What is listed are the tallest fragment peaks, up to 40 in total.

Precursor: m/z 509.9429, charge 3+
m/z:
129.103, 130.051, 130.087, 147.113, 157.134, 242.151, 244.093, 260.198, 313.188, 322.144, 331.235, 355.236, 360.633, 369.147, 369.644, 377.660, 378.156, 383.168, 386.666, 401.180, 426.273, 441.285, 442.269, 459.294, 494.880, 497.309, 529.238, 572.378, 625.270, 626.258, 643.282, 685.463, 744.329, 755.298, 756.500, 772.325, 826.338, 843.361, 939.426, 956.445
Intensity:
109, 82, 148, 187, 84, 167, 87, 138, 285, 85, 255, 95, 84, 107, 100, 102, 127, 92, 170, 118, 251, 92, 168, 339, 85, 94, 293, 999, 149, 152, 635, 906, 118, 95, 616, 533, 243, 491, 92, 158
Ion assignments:
147.11 y1+ +K
260.20 y2+ +I
331.24 y3+ +A
459.29 y4+ +Q
572.38 y5+ +L
685.46 y6+ +L
756.50 y7+ +A
401.18 b3+ +ERN[Deamidated]
529.24 b4+ +Q
643.28 b5+ +N
322.14 b5++
772.33 b6+ +E
386.67 b6++
843.36 b7+ +A
956.45 b8+ +L
129.10 y1-H2O+
130.09 y1-NH3+
441.29 y4-H2O+
442.27 y4-NH3+
383.17 b3-H2O+
625.27 b5-H2O+
626.26 b5-NH3+
755.30 b6-NH3+
377.66 b6-H2O++
378.16 b6-NH3++
826.34 b7-NH3+
939.43 b8-NH3+
744.33 a6+
242.15 internal-LQ
244.09 internal-N[Deamidated]Q
313.19 internal-LQA
355.24 internal-LLQ
426.27 internal-ALLQ
Potential peptides:
1. ERN[Deamidated]QNEALLQAIK: 0.95
Elemental formula: C64H110N20O23; Mass error: +1.0 ppm; Intensity explained: 93%; Bond coverage: 10 of 12; Protein match: Tetratricopeptide repeat protein 4 (TTC4, O95801); Residues: 215-227; Organism: Homo sapiens; Observed mass: 1526.807 Da

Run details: Sample origin: Homo sapiens. The peptides come from proteins digested with trypsin. Method used for fragmentation: HCD.